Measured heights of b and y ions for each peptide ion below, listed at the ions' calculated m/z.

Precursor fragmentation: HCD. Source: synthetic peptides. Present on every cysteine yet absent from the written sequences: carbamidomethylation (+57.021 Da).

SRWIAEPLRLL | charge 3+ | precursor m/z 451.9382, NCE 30
{132.102, 4}[y1] {244.140, 6}[b2] {245.186, 2}[y2] {306.216, 45}[y5^2] {401.287, 8}[y3] {430.220, 10}[b3] {514.371, 18}[y4] {543.304, 32}[b4] {611.424, 100}[y5] {614.341, 40}[b5]
{740.466, 10}[y6] {743.383, 21}[b6] {811.504, 4}[y7]

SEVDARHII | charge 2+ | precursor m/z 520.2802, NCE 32
{132.102, 9}[y1] {217.082, 100}[b2] {245.186, 12}[y2] {305.195, 9}[y5^2] {316.150, 5}[b3] {362.709, 5}[y6^2] {382.245, 6}[y3] {398.191, 36}[b7^2] {412.243, 24}[y7^2] {431.177, 4}[b4]
{454.733, 15}[b8^2] {476.764, 7}[y8^2] {538.346, 8}[y4] {609.383, 62}[y5] {658.315, 26}[b6] {724.410, 91}[y6] {795.374, 96}[b7] {823.478, 84}[y7] {952.521, 2}[y8]

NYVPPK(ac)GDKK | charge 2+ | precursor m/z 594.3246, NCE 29
{147.113, 12}[y1] {275.208, 3}[y2] {278.114, 36}[b2] {371.200, 2}[b6^2] {377.182, 34}[b3] {406.237, 14}[y7^2] {455.771, 2}[y8^2] {714.414, 8}[y6] {811.467, 100}[y7] {910.536, 15}[y8]
{1041.536, 2}[b9]

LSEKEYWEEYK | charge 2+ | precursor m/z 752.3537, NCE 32
{147.113, 53}[y1] {201.123, 22}[b2] {310.176, 100}[y2] {330.166, 5}[b3] {439.219, 28}[y3] {458.261, 10}[b4] {468.727, 2}[b7^2] {533.248, 3}[b8^2] {568.261, 32}[y4] {587.304, 26}[b5]
{587.774, 33}[y8^2] {597.769, 1}[b9^2] {652.296, 11}[y9^2] {679.301, 1}[b10^2] {695.812, 51}[y10^2] {750.367, 14}[b6] {754.341, 40}[y5] {917.404, 54}[y6] {936.446, 8}[b7] {1046.447, 63}[y7]
{1065.489, 8}[b8] {1174.542, 27}[y8] {1194.531, 12}[b9] {1303.584, 12}[y9] {1357.595, 2}[b10] {1390.616, 10}[y10]

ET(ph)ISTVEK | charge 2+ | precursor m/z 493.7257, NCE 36
{147.113, 27}[y1] {276.155, 38}[y2] {282.155, 1}[y5^2] {311.064, 3}[b2] {375.224, 23}[y3] {476.271, 22}[y4] {563.304, 100}[y5] {676.388, 12}[y6]

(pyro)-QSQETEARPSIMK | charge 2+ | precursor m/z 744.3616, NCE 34
{147.113, 100}[y1] {199.071, 12}[b2] {278.153, 84}[y2] {327.130, 63}[b3] {391.237, 9}[y3] {401.734, 5}[y7^2] {456.173, 29}[b4] {466.255, 4}[y8^2] {478.269, 4}[y4] {516.779, 20}[y9^2]
{549.247, 2}[b10^2] {557.220, 17}[b5] {575.322, 32}[y5] {581.300, 7}[y10^2] {645.330, 4}[y11^2] {686.263, 2}[b6] {688.846, 2}[y12^2] {731.423, 17}[y6] {757.300, 3}[b7] {802.460, 54}[y7]
{913.401, 32}[b8] {931.503, 43}[y8] {1032.551, 58}[y9] {1097.486, 32}[b10] {1161.593, 27}[y10] {1210.570, 52}[b11] {1341.610, 30}[b12]

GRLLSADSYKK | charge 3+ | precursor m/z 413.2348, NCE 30
{147.113, 24}[y1] {214.130, 36}[b2] {263.155, 56}[y4^2] {264.169, 15}[b5^2] {275.208, 53}[y2] {320.669, 28}[y5^2] {327.214, 73}[b3] {356.187, 26}[y6^2] {438.271, 21}[y3] {440.298, 63}[b4]
{525.303, 71}[y4] {527.330, 100}[b5] {598.367, 33}[b6] {640.330, 91}[y5] {711.367, 38}[y6] {713.394, 41}[b7] {798.399, 32}[y7]

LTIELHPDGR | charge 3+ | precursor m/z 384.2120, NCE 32
{175.119, 4}[y1] {215.139, 36}[b2] {222.614, 5}[y4^2] {232.140, 79}[y2] {291.143, 26}[y5^2] {347.167, 9}[y3] {347.685, 5}[y6^2] {412.206, 6}[y7^2] {444.220, 100}[y4] {457.266, 2}[b4]
{468.749, 5}[y8^2] {519.272, 2}[y9^2] {581.279, 31}[y5] {694.363, 20}[y6] {823.406, 24}[y7]

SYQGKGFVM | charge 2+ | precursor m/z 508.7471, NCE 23
{150.058, 88}[y1] {249.127, 21}[y2] {251.103, 54}[b2] {379.161, 17}[b3] {383.699, 37}[y7^2] {384.687, 5}[b7^2] {434.222, 11}[b8^2] {436.183, 2}[b4] {465.231, 12}[y8^2] {564.278, 4}[b5]
{581.312, 4}[y5] {621.299, 3}[b6] {638.333, 75}[y6] {766.392, 100}[y7] {768.367, 53}[b7] {867.436, 98}[b8]

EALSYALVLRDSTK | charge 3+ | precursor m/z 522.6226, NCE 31
{147.113, 6}[y1] {201.087, 9}[b2] {248.160, 2}[y2] {335.193, 6}[y3] {360.206, 1}[y6^2] {409.740, 6}[y7^2] {466.282, 13}[y8^2] {501.801, 48}[y9^2] {583.332, 56}[y10^2] {606.321, 4}[y5]
{626.848, 100}[y11^2] {683.390, 23}[y12^2] {718.909, 4}[y13^2] {719.405, 15}[y6] {818.473, 13}[y7] {931.557, 8}[y8] {1002.594, 8}[y9]

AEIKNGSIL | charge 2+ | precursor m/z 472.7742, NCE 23
{132.102, 94}[y1] {201.087, 63}[b2] {245.186, 19}[y2] {314.171, 7}[b3] {350.685, 15}[b7^2] {372.734, 8}[y7^2] {407.227, 7}[b8^2] {437.256, 3}[y8^2] {442.266, 2}[b4] {503.282, 4}[y5]
{556.309, 2}[b5] {631.377, 44}[y6] {700.362, 99}[b7] {744.461, 100}[y7] {813.446, 99}[b8] {873.504, 4}[y8]

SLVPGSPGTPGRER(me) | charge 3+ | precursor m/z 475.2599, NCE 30
{189.135, 2}[y1] {201.123, 24}[b2] {300.192, 2}[b3] {442.241, 12}[y8^2] {485.757, 5}[y9^2] {514.268, 16}[y10^2] {553.801, 5}[b12^2] {562.794, 100}[y11^2] {612.328, 9}[y12^2] {628.353, 1}[y5]

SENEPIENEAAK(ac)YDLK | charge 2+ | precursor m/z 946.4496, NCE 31
{147.113, 9}[y1] {217.082, 35}[b2] {260.197, 22}[y2] {331.125, 31}[b3] {375.224, 16}[y3] {460.167, 23}[b4] {538.287, 29}[y4] {557.220, 4}[b5] {670.304, 4}[b6] {708.393, 31}[y5]
{716.870, 51}[y12^2] {779.430, 31}[y6] {799.347, 2}[b7] {850.467, 33}[y7] {979.509, 19}[y8] {1093.552, 43}[y9] {1113.469, 1}[b10] {1222.595, 51}[y10] {1335.679, 14}[y11] {1432.732, 100}[y12]
{1561.774, 4}[y13]